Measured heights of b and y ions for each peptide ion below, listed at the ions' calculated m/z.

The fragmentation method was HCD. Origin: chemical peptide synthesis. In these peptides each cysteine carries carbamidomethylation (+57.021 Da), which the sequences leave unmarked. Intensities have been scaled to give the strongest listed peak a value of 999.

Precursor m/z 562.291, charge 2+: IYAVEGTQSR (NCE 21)
• 847.427 999 = y8
• 277.155 679 = b2
• 677.321 669 = y6
• 348.192 480 = b3
• 548.279 462 = y5
• 776.390 383 = y7
• 447.260 208 = b4
• 505.749 160 = y9^2+
• 576.303 145 = b5
• 1010.490 101 = y9
• 424.217 88 = y8^2+
• 491.257 54 = y4
• 262.151 44 = y2
• 390.210 34 = y3
• 388.698 20 = y7^2+
• 633.324 19 = b6
• 862.430 17 = b8
• 175.119 12 = y1
• 734.372 10 = b7
• 339.164 10 = y6^2+
• 949.463 4 = b9

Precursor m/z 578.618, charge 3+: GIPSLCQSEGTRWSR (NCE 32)
• 733.844 999 = y12^2+
• 782.370 967 = y13^2+
• 690.328 564 = y11^2+
• 633.786 430 = y10^2+
• 553.771 141 = y9^2+
• 175.119 78 = y1
• 381.704 72 = y6^2+
• 171.113 70 = b2
• 489.741 66 = y8^2+
• 448.230 36 = y3
• 762.401 28 = y6
• 268.166 20 = b3
• 262.151 20 = y2

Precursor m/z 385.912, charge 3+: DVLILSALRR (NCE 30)
• 471.316 999 = y8^2+
• 414.774 496 = y7^2+
• 175.119 354 = y1
• 358.232 338 = y6^2+
• 215.103 174 = b2
• 715.457 122 = y6
• 602.373 115 = y5
• 301.690 65 = y5^2+
• 515.341 22 = y4
• 328.187 21 = b3
• 828.541 17 = y7
• 444.304 15 = y3

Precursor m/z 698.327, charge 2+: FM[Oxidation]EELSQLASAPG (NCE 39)
• 173.092 999 = y2
• 553.196 109 = b4
• 295.111 83 = b2
• 666.280 69 = b5
• 424.154 63 = b3
• 881.371 36 = b7
• 244.129 34 = y3
• 753.312 17 = b6

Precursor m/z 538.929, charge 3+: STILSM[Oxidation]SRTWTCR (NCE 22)
• 657.308 999 = y10^2+
• 713.850 868 = y11^2+
• 600.766 631 = y9^2+
• 189.087 188 = b2
• 302.171 83 = b3
• 557.250 45 = y8^2+
• 175.119 41 = y1
• 723.324 33 = y5
• 764.374 31 = y12^2+
• 415.255 29 = b4
• 483.732 23 = y7^2+
• 497.255 17 = b9^2+
• 446.731 13 = b8^2+
• 502.287 12 = b5

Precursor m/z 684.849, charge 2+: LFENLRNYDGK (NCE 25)
• 1165.564 999 = b9
• 204.134 930 = y2
• 147.113 410 = y1
• 628.307 341 = y10^2+
• 1108.538 311 = y9
• 554.773 294 = y9^2+
• 1222.585 260 = b10
• 261.160 199 = b2
• 752.369 117 = y6
• 319.161 99 = y3
• 490.251 65 = y8^2+
• 1050.537 62 = b8
• 979.496 61 = y8
• 596.267 54 = y5
• 773.430 42 = b6
• 390.202 40 = b3
• 504.245 35 = b4
• 611.796 31 = b10^2+

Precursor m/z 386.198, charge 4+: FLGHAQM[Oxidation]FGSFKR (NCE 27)
• 427.877 999 = y11^3+
• 594.336 972 = y5
• 465.571 811 = y12^3+
• 408.870 556 = y10^3+
• 544.271 510 = y9^2+
• 741.404 471 = y6
• 537.314 464 = y4
• 175.119 400 = y1
• 450.282 290 = y3
• 303.214 270 = y2
• 455.240 213 = b4
• 444.723 163 = y7^2+
• 297.672 162 = y5^2+
• 641.311 160 = y11^2+
• 371.206 126 = y6^2+
• 888.440 95 = y7
• 363.183 90 = y9^3+
• 508.753 88 = y8^2+
• 269.161 86 = y4^2+
• 225.645 71 = y3^2+
• 261.160 70 = b2
• 612.801 29 = y10^2+

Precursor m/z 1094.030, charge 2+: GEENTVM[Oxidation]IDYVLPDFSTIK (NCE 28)
• 807.425 999 = y7
• 920.509 481 = y8
• 1297.667 302 = y11
• 1182.641 170 = y10
• 1019.577 169 = y9
• 531.205 132 = b5
• 1410.751 131 = y12
• 1557.787 124 = y13
• 595.345 122 = y5
• 630.273 120 = b6
• 448.277 88 = y4
• 890.392 88 = b8
• 777.308 68 = b7
• 1267.551 52 = b11
• 187.071 48 = b2
• 1005.419 45 = b9
• 316.114 45 = b3
• 361.245 43 = y3
• 430.157 43 = b4
• 1380.635 38 = b12
• 1168.483 37 = b10
• 147.113 33 = y1
• 710.372 27 = y6
• 260.197 23 = y2
• 1656.855 21 = y14
• 1065.519 8 = y18^2+